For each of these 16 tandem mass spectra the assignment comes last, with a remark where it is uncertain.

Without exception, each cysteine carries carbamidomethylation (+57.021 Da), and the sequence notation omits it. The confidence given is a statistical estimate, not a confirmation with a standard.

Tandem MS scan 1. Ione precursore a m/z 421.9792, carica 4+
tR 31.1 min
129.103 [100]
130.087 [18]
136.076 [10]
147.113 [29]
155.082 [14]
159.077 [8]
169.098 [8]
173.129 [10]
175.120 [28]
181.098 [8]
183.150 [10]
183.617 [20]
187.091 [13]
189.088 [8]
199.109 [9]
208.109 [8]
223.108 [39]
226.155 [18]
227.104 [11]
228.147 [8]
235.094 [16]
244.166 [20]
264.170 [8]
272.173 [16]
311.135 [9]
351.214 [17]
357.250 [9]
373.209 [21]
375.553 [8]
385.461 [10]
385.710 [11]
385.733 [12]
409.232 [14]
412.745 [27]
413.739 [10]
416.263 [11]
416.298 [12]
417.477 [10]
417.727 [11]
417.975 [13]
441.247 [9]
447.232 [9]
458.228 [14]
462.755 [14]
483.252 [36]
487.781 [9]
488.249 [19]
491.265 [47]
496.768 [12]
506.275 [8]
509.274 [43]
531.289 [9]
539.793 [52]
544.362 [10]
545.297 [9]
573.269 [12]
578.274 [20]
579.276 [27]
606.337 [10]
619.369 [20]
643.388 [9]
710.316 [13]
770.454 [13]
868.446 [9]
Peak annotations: 155.082 = b2 | 175.120 = y1 | 351.214 = internal PPR | 417.477 = parent-NH3^4 | 417.727 = parent-NH3^4 13C | 417.975 = parent-NH3^4 13C2 | 462.755 = y9^2 | 491.265 = y10^2 | 509.274 = b5 | 539.793 = y11^2
Shortlist: {"GPKPEPPGSGSPAPPRR picked at isotope +1": "90%"}
Formula: C73H118N24O22; Share of listed intensity explained: 23%; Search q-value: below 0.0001; Neutral mass: 1683.888 Da (M+1 peak)

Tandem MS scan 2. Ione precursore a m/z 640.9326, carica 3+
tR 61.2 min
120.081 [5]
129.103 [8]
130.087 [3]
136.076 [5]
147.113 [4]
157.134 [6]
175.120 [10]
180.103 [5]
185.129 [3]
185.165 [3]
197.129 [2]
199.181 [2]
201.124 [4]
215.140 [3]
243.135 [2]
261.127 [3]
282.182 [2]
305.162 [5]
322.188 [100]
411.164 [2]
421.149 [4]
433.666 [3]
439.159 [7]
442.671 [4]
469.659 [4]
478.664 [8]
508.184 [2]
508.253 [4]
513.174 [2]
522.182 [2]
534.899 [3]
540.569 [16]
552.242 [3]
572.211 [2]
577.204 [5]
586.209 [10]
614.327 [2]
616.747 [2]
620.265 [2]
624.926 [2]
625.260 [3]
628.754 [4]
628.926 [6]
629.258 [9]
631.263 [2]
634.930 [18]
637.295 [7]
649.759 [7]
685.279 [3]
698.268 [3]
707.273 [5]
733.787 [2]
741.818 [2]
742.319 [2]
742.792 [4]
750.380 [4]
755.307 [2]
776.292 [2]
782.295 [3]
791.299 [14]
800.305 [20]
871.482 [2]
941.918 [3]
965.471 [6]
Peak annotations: 120.081 = imm. F | 175.120 = y1 | 215.140 = internal IE-CO | 243.135 = internal IE | 305.162 = y2-NH3 | 322.188 = y2 | 421.149 = b7^2 | 469.659 = b8-H2O^2 | 478.664 = b8^2 | 508.253 = y4 | 513.174 = b9-H2O^2 | 522.182 = b9^2 | 577.204 = b10-H2O^2 | 586.209 = b10^2 | 620.265 = y5-NH3 | 634.930 = parent-H2O^3 | 637.295 = y5 | 698.268 = b12-H2O^2 | 707.273 = b12^2 | 733.787 = b13-H2O^2 | 742.792 = b13^2 | 750.380 = y6 | 791.299 = b14-H2O^2 | 800.305 = b14^2 | 965.471 = y8
Shortlist: {"S(ph)GDHLHNDSQIEADFR": "75%"}
Neutral mass: 1919.776 Da

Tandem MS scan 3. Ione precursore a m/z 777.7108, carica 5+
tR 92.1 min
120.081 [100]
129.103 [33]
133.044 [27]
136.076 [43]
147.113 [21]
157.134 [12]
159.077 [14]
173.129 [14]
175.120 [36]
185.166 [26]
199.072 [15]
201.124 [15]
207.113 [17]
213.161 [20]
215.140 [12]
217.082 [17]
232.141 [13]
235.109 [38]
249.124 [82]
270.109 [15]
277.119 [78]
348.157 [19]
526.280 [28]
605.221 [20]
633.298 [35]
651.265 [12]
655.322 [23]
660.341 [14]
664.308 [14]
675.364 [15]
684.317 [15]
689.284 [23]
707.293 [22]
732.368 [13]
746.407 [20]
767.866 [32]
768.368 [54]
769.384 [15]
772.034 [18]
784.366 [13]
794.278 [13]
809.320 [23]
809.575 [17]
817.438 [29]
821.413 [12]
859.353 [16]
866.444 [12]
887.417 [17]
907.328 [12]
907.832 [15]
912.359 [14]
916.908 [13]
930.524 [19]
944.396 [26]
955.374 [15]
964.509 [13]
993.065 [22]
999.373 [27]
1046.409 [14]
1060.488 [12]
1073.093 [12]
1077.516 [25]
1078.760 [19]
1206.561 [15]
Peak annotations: 120.081 = imm. F | 133.044 = imm. C(cam) | 175.120 = y1 | 249.124 = a2 | 277.119 = b2 | 348.157 = b3 | 526.280 = y4 | 651.265 = b6 | 655.322 = y5 | 784.366 = y6 | 794.278 = y13^2 | 907.328 = y15^2 | 907.832 = y15^2 13C | 912.359 = y23^3 | 944.396 = y7 | 955.374 = y24^3 | 993.065 = y25^3 | 999.373 = y17^2 | 1046.409 = y26^3 | 1078.760 = y27^3
Shortlist: {"FEASESPCLECPEHTLPSPEGATSCECEEGFFR and a calcium ion in place of two protons (+37.947 Da), position not fixed by the fragments": "40%"}
Neutral mass: 3883.518 Da

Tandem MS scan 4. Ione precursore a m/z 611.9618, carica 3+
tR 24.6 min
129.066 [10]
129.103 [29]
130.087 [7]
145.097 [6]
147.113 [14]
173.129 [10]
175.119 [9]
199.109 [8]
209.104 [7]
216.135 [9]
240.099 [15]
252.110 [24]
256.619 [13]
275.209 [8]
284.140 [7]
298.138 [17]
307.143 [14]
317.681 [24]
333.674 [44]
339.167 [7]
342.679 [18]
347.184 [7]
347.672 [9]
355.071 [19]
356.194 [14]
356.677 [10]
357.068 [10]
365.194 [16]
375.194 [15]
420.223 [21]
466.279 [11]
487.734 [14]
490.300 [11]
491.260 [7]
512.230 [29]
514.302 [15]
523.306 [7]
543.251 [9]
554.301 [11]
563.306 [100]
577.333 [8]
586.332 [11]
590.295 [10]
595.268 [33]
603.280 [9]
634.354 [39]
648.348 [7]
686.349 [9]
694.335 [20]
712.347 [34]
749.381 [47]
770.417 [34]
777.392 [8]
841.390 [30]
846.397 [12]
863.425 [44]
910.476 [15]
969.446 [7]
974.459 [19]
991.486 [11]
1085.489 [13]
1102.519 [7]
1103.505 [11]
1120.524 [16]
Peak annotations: 129.103 = y1-H2O | 130.087 = y1-NH3 | 147.113 = y1 | 252.110 = b2 | 256.619 = b4^2 | 275.209 = y2 | 298.138 = b5-H2O^2 | 307.143 = b5^2 | 317.681 = y6^2 | 347.184 = b3-H2O | 347.672 = b6-H2O^2 | 356.677 = b6^2 | 365.194 = b3 | 375.194 = y7^2 | 487.734 = y9-NH3^2 | 490.300 = y4 | 512.230 = b4 | 577.333 = y5 | 595.268 = b5-H2O | 634.354 = y6 | 648.348 = b6-CH4SO | 694.335 = b6-H2O | 712.347 = b6 | 749.381 = y7 | 777.392 = b7-CH4SO | 841.390 = b7 | 846.397 = y8-NH3 | 863.425 = y8 | 969.446 = b8 | 974.459 = y9-NH3 | 991.486 = y9 | 1102.519 = y10-H2O | 1103.505 = y10-NH3 | 1120.524 = y10
Shortlist: {"HNLM(ox)TVEQNN(deam)GSSQKK picked at isotope +2": "90%"}
Formula: C73H122N24O29S; Share of listed intensity explained: 56%; Neutral mass: 1832.864 Da (M+2 peak)

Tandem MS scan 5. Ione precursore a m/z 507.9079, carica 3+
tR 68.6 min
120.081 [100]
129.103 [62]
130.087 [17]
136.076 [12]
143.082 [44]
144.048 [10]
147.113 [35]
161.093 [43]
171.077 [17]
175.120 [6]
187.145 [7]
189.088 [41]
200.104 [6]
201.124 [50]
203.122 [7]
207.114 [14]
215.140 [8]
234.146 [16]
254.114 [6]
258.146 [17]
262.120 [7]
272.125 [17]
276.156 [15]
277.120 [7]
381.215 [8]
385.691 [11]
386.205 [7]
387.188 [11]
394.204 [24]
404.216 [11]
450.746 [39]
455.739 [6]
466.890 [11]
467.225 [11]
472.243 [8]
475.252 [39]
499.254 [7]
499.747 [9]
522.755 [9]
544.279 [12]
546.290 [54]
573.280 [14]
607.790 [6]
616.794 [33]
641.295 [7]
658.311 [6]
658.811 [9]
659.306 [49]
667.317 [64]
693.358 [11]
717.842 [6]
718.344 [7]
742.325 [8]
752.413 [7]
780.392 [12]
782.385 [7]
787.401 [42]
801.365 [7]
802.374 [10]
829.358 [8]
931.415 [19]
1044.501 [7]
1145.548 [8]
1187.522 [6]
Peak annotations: 120.081 = imm. F | 129.103 = y1-H2O | 130.087 = y1-NH3 | 143.082 = internal AA | 147.113 = y1 | 161.093 = a2 | 171.077 = b2-H2O | 187.145 = internal TI-CO | 189.088 = b2 | 200.104 = internal AQ | 215.140 = internal TI | 258.146 = y2-H2O | 272.125 = b3-H2O | 276.156 = y2 | 386.205 = y3-H2O | 387.188 = y3-NH3 | 404.216 = y3 | 475.252 = y4 | 522.755 = y9^2 | 546.290 = y5 | 573.280 = y10^2 | 607.790 = y11-H2O^2 | 616.794 = y11^2 | 658.311 = y12-H2O^2 | 658.811 = y12-NH3^2 | 667.317 = y12^2 | 693.358 = y6 | 717.842 = y13^2 | 718.344 = y13^2 13C | 742.325 = b7 | 780.392 = y7 | 801.365 = a8 | 829.358 = b8 | 931.415 = y8 | 1044.501 = y9 | 1145.548 = y10
Shortlist: {"STTSTIESFAAQEK plus a sodium ion in place of a proton (+21.982 Da), site not determined": "90%"}
Neutral mass: 1520.702 Da

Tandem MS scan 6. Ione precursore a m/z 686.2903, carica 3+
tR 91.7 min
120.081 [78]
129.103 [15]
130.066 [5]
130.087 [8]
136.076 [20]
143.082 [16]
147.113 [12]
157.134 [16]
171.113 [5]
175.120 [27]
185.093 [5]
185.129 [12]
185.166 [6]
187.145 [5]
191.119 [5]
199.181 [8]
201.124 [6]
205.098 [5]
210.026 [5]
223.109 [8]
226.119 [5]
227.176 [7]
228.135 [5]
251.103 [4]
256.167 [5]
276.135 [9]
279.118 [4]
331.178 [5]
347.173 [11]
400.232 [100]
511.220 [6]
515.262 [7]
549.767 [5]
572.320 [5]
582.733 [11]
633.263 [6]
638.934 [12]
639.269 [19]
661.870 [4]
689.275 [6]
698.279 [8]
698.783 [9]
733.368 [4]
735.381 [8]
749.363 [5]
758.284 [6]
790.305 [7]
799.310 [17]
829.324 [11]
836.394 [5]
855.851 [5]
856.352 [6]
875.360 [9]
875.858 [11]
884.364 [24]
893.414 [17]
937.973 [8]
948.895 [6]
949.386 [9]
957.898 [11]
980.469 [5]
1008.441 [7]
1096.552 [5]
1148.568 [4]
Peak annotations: 120.081 = imm. F | 136.076 = imm. Y | 143.082 = b2 | 171.113 = internal GI | 175.120 = y1 | 201.124 = internal IS | 205.098 = internal FG | 223.109 = internal SY-CO | 226.119 = internal PQ | 251.103 = internal SY | 276.135 = internal AFG | 347.173 = b4 | 400.232 = y3 | 515.262 = y4 | 638.934 = y17^3 | 639.269 = y17^3 13C | 749.363 = y6 | 790.305 = y14-H2O^2 | 799.310 = y14^2 | 836.394 = y7 | 855.851 = y15^2 | 856.352 = y15^2 13C | 875.360 = y16-H2O^2 | 875.858 = y16-NH3^2 | 884.364 = y16^2 | 893.414 = y8 | 948.895 = y17-H2O^2 | 949.386 = y17-NH3^2 | 957.898 = y17^2 | 1008.441 = y9
Shortlist: {"AAFGISDSYVDGSSFDPQR and a calcium ion in place of two protons (+37.947 Da), position not fixed by the fragments": "90%"}
Neutral mass: 2055.849 Da

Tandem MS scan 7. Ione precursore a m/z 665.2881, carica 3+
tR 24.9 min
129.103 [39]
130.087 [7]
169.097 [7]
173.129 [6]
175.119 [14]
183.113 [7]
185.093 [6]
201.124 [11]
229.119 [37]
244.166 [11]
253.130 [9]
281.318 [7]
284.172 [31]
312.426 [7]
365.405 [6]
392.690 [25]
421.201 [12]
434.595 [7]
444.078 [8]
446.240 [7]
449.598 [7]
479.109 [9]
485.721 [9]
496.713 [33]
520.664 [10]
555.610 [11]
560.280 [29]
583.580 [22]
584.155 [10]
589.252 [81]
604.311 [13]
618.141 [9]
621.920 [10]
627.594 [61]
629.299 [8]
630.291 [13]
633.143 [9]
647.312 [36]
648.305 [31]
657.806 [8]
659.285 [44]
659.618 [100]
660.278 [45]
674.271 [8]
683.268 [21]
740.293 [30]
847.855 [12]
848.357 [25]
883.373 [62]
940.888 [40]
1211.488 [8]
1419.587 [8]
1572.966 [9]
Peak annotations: 175.119 = y1 | 185.093 = internal SP | 201.124 = a2 | 229.119 = b2 | 392.690 = y7^2 | 421.201 = y8^2 | 446.240 = y4 | 496.713 = y9^2 | 560.280 = y5 | 589.252 = y16^3 | 627.594 = y17^3 | 629.299 = y6-H2O | 630.291 = y6-NH3 | 647.312 = y6 | 659.285 = parent-H2O^3 | 659.618 = parent-NH3^3 | 674.271 = b12^2 | 683.268 = y12^2 | 740.293 = y13^2 | 847.855 = y15^2 | 848.357 = y15^2 13C | 883.373 = y16^2 | 940.888 = y17^2
Shortlist: {"IDASKNEEDEGHSNSSPR with a sodium ion in place of a proton (+21.982 Da); the site is not settled": "90%"}
Neutral mass: 1992.842 Da

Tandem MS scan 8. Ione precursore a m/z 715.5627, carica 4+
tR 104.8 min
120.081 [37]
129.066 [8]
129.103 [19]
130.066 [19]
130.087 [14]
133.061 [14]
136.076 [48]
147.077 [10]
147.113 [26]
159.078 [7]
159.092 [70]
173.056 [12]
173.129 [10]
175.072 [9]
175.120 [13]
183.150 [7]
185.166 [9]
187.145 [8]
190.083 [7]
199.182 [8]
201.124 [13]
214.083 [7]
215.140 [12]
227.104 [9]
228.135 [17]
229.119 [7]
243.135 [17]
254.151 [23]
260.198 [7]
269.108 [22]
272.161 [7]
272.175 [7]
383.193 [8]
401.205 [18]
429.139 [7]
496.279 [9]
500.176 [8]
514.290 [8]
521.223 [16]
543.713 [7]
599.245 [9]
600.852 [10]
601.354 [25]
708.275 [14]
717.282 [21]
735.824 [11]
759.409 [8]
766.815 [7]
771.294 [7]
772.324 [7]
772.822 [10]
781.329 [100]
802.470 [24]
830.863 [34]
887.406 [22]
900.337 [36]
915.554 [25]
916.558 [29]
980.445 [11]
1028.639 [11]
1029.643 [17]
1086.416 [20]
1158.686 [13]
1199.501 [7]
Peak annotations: 129.066 = internal AG | 129.103 = y1-H2O | 130.087 = y1-NH3 | 136.076 = imm. Y | 147.113 = y1 | 159.092 = imm. W | 173.056 = internal DG | 269.108 = b2 | 429.139 = b3 | 500.176 = b4 | 543.713 = b9^2 | 599.245 = b5 | 771.294 = b7 | 772.324 = y13-H2O^2 | 772.822 = y13-NH3^2 | 781.329 = y13^2 | 830.863 = y14^2 | 887.406 = y15^2 | 900.337 = b8 | 980.445 = y16^2 | 1086.416 = b9 | 1199.501 = b10
Shortlist: {"MHCAVDGEWLVPIGQCLCQAGYEK with a potassium ion in place of a proton (+37.956 Da) (unlocalised)": "40%"}
Neutral mass: 2858.222 Da

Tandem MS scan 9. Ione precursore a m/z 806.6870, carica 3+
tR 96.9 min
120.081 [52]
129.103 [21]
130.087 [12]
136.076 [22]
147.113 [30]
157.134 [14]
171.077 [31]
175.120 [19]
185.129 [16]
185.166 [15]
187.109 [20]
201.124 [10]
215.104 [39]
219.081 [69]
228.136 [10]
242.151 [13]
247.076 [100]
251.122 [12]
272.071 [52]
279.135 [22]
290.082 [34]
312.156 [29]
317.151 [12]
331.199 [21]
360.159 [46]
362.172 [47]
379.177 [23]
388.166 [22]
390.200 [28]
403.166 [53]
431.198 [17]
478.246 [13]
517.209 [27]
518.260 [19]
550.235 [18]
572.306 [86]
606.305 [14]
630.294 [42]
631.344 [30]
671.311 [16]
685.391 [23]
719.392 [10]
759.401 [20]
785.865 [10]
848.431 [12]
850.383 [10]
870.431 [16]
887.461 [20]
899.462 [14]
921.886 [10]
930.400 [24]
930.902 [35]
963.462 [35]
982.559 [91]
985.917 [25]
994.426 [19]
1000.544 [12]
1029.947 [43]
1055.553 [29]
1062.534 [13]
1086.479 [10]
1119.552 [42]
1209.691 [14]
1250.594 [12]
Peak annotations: 129.103 = y1-H2O | 130.087 = y1-NH3 | 147.113 = y1 | 219.081 = a2 | 247.076 = b2 | 251.122 = y4-NH3^2 | 360.159 = b3 | 390.200 = y3 | 431.198 = b4 | 518.260 = y4 | 631.344 = y5 | 759.401 = y6 | 850.383 = y14^2 | 870.431 = y7-NH3 | 887.461 = y7 | 921.886 = y15-NH3^2 | 930.400 = y15^2 | 930.902 = y15^2 13C | 985.917 = y16-NH3^2 | 994.426 = y16^2 | 1000.544 = y8 | 1029.947 = y17^2
Shortlist: {"DMLAQCESNMSELQQLQNEK + a sodium ion in place of a proton (+21.982 Da) (site open)": "90%"}
Neutral mass: 2417.039 Da

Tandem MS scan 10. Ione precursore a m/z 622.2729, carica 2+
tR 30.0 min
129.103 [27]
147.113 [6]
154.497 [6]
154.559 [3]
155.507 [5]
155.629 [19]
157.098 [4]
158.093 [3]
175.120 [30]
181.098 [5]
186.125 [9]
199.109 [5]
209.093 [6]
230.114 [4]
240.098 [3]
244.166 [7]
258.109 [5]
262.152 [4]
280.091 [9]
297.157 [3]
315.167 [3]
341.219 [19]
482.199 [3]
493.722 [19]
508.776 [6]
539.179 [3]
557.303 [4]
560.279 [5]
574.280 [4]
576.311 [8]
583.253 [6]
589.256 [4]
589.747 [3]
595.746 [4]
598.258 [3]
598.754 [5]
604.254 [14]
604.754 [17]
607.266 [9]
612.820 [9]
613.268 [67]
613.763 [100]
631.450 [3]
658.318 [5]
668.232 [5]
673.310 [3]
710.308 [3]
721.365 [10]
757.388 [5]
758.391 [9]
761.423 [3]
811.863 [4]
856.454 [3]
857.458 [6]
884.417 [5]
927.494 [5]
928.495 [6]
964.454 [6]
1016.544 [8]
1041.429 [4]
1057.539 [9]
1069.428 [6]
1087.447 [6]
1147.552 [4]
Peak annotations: 158.093 = y1-NH3 | 175.120 = y1 | 230.114 = internal QE-CO | 240.098 = internal QE-H2O | 258.109 = internal QE | 262.152 = y2 | 280.091 = b2 | 297.157 = internal VQS-H2O | 315.167 = internal VQS | 576.311 = y5 | 613.268 = parent-H2O^2 | 613.763 = parent-NH3^2 | 668.232 = b5 | 964.454 = y8 | 1041.429 = a9 | 1069.428 = b9
Shortlist: {"QEMQEVQSSR, carrying a sodium ion in place of a proton (+21.982 Da) at an undetermined site": "30%"}
Neutral mass: 1242.531 Da

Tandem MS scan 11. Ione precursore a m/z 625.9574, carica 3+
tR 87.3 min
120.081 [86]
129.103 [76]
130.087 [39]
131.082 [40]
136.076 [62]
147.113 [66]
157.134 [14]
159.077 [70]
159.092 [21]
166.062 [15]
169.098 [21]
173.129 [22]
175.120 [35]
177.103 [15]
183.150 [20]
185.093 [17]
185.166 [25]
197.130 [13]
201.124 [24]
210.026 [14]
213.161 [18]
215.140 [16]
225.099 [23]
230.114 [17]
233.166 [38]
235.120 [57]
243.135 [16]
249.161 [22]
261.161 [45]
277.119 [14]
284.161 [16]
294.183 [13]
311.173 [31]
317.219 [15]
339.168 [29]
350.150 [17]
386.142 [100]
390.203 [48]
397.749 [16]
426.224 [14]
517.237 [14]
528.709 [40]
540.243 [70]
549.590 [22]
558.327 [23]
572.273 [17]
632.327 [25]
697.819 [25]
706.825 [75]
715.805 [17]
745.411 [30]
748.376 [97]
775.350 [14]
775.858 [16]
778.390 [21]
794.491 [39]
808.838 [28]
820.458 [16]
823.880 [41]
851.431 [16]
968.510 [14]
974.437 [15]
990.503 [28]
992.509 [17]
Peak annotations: 120.081 = imm. F | 129.103 = y1-H2O | 130.087 = y1-NH3 | 131.082 = a2 | 147.113 = y1 | 159.077 = b2 | 230.114 = b3 | 317.219 = y3 | 386.142 = b8^2 | 528.709 = b11^2 | 549.590 = y15^3 | 697.819 = y13-H2O^2 | 706.825 = y13^2 | 715.805 = b14^2 | 775.350 = y14^2 | 775.858 = y14^2 13C | 808.838 = b16^2 | 820.458 = y7 | 823.880 = y15^2 | 992.509 = y9
Shortlist: {"SAAPHPGDIGDFINEGLK plus a calcium ion in place of two protons (+37.947 Da), site not determined": "90%"}
Neutral mass: 1874.850 Da

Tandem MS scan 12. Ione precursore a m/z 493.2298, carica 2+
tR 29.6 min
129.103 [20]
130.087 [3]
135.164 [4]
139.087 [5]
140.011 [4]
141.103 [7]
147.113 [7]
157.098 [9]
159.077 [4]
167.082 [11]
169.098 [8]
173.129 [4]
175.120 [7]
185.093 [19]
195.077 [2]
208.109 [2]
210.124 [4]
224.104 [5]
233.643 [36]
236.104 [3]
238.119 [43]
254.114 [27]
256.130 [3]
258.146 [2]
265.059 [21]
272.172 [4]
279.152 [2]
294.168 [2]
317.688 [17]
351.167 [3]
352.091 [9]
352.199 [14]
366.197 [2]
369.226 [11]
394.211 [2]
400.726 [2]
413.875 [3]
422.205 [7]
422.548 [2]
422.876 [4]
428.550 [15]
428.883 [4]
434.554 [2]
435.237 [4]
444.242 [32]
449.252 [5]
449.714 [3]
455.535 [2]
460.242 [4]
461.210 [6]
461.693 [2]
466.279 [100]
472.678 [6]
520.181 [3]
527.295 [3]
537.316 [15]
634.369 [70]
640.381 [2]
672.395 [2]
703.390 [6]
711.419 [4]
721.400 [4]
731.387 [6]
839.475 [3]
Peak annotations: 141.103 = internal PA-CO | 157.098 = a2 | 167.082 = b2-H2O | 169.098 = internal PA | 175.120 = y1 | 185.093 = b2 | 233.643 = y4^2 | 254.114 = b3-H3PO4 | 265.059 = internal PS(ph) | 272.172 = y2 | 317.688 = y6^2 | 351.167 = b4-H3PO4 | 352.091 = b3 | 352.199 = y3-NH3 | 369.226 = y3 | 400.726 = y8-H3PO4^2 | 422.205 = b5-H3PO4 | 444.242 = parent-H3PO4^2 | 449.252 = y4-NH3 | 449.714 = y8^2 | 466.279 = y4 | 520.181 = b5 | 537.316 = y5 | 634.369 = y6 | 703.390 = y7-H3PO4
Shortlist: {"SPS(ph)PAPPPR": "85%", "S(ph)PSPAPPPR": "5%"}
The site of the modification is ambiguous.
Formula: C40H65N12O15P; Share of listed intensity explained: 69%; Neutral mass: 984.445 Da

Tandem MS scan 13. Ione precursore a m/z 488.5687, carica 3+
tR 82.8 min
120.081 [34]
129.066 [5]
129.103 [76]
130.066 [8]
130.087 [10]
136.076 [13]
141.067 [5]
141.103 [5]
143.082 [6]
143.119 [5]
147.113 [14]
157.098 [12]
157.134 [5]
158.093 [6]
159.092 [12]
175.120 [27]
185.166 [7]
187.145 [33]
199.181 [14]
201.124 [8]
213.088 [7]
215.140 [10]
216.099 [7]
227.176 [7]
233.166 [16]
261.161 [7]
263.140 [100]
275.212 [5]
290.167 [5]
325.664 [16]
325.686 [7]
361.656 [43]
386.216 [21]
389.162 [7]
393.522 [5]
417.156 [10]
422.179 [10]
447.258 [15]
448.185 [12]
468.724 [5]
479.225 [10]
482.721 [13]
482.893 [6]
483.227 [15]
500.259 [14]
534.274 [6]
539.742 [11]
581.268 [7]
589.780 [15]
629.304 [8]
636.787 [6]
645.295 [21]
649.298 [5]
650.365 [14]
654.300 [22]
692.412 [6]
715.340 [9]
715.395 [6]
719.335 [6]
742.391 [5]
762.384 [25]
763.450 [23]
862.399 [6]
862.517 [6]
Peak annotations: 129.103 = a2 | 157.098 = b2 | 158.093 = y1-NH3 | 175.120 = y1 | 386.216 = y3 | 393.522 = y10^3 | 448.185 = y7^2 | 482.893 = parent-NH3^3 | 483.227 = y4-NH3 | 500.259 = y4 | 581.268 = y10-NH3^2 | 589.780 = y10^2 | 629.304 = y5 | 645.295 = y11-H2O^2 | 654.300 = y11^2 | 742.391 = y6
Shortlist: {"GVEGLIDIENPNR plus a potassium ion in place of a proton (+37.956 Da), site not determined": "90%"}
Neutral mass: 1462.684 Da

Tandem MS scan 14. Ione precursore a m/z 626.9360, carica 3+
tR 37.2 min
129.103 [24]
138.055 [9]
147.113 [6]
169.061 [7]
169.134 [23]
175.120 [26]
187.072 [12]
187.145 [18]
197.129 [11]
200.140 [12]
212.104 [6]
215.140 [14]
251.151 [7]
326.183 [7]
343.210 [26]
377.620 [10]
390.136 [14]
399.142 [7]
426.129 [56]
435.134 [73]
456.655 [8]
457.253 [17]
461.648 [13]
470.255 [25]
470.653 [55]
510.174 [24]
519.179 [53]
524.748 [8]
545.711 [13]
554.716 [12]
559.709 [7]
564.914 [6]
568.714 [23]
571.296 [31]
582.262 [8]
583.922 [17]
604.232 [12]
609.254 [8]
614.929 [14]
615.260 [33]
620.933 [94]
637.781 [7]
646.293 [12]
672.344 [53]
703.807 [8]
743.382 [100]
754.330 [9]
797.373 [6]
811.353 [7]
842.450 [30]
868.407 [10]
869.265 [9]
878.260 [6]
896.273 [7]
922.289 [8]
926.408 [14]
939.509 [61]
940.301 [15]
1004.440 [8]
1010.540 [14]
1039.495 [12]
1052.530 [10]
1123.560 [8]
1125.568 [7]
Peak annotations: 169.061 = b2-H2O | 169.134 = internal PV-CO | 175.120 = y1 | 187.072 = b2 | 197.129 = internal PV | 212.104 = internal NP | 326.183 = y3-NH3 | 343.210 = y3 | 457.253 = y4 | 470.255 = y9^2 | 564.914 = y16^3 | 571.296 = y5 | 583.922 = y17^3 | 620.933 = parent-H2O^3 | 672.344 = y6 | 703.807 = y13^2 | 743.382 = y7 | 754.330 = y14^2 | 811.353 = y15^2 | 842.450 = y8 | 869.265 = b8 | 922.289 = b9-H2O | 939.509 = y9 | 940.301 = b9 | 1010.540 = y10 | 1125.568 = y11
Shortlist: {"EGANTDQDAPVATNNPAR with a calcium ion in place of two protons (+37.947 Da) (unlocalised)": "90%"}
Neutral mass: 1877.786 Da

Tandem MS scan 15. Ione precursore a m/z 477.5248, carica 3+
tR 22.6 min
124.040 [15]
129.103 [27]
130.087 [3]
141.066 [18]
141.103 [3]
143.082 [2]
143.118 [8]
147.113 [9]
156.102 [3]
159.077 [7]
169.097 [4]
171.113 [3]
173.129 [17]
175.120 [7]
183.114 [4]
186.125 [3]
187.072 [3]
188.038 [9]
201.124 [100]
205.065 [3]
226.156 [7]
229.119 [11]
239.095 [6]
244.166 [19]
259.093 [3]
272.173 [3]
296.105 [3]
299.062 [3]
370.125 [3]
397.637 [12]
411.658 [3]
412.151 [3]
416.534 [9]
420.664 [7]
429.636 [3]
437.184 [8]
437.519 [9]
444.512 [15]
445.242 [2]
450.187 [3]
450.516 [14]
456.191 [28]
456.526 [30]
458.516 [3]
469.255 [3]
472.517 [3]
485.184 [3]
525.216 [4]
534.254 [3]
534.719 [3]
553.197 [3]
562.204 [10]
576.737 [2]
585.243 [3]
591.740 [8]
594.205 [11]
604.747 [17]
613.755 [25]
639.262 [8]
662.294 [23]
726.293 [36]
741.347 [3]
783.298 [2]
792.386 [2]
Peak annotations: 129.103 = y1-H2O | 130.087 = y1-NH3 | 141.066 = b2-CH4SO | 147.113 = y1 | 205.065 = b2 | 226.156 = y2-H2O | 244.166 = y2 | 411.658 = y8-H2O^2 | 412.151 = y8-NH3^2 | 420.664 = y8^2 | 445.242 = y4 | 456.191 = parent-CH4SO^3 | 456.526 = parent-CH4SO^3 13C | 458.516 = y13^3 | 485.184 = y9^2 | 534.719 = y10^2 | 585.243 = y11^2 | 604.747 = y12-H2O^2 | 613.755 = y12^2 | 783.298 = y7
Shortlist: {"GM(ox)GTVEGGDQSNPK with a calcium ion in place of two protons (+37.947 Da); the site is not settled": "90%"}
Neutral mass: 1429.553 Da

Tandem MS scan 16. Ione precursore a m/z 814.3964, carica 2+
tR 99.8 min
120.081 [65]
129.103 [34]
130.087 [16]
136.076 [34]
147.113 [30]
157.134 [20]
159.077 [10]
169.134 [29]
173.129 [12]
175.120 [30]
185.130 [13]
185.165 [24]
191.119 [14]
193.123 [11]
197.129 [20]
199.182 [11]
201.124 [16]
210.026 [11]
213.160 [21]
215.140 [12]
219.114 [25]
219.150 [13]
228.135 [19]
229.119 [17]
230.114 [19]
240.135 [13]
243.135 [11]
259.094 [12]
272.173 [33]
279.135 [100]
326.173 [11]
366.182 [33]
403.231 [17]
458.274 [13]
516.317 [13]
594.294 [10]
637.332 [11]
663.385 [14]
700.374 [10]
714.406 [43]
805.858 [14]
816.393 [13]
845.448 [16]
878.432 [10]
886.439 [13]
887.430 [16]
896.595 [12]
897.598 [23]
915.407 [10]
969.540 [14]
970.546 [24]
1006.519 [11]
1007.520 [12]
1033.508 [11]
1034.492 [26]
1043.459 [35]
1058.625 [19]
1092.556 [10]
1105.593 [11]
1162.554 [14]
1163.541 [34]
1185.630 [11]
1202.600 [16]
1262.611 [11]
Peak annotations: 120.081 = imm. F | 175.120 = y1 | 191.119 = a2 | 219.114 = b2 | 272.173 = y2 | 366.182 = b3 | 458.274 = y4 | 594.294 = b5 | 816.393 = y7 | 887.430 = y8 | 1034.492 = y9 | 1163.541 = y10 | 1262.611 = y11
Shortlist: {"FAFVEFADQN(deam)SVPR": "95%"}
Formula: C75H106N18O23; Share of listed intensity explained: 26%; Neutral mass: 1626.778 Da

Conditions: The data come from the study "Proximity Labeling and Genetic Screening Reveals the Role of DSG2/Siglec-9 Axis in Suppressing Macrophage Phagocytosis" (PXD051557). Taxonomy: Homo sapiens. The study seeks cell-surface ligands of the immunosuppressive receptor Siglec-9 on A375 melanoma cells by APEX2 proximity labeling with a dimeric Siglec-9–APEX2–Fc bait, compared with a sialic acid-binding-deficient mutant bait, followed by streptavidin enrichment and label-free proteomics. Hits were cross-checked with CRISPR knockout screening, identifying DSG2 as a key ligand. Sample details: strain: A375 melanoma cell line; material: cells; extract: streptavidin enrichment of biotinylated proteins. The proteins had been digested by trypsin. Acquisition: HCD on Q Exactive.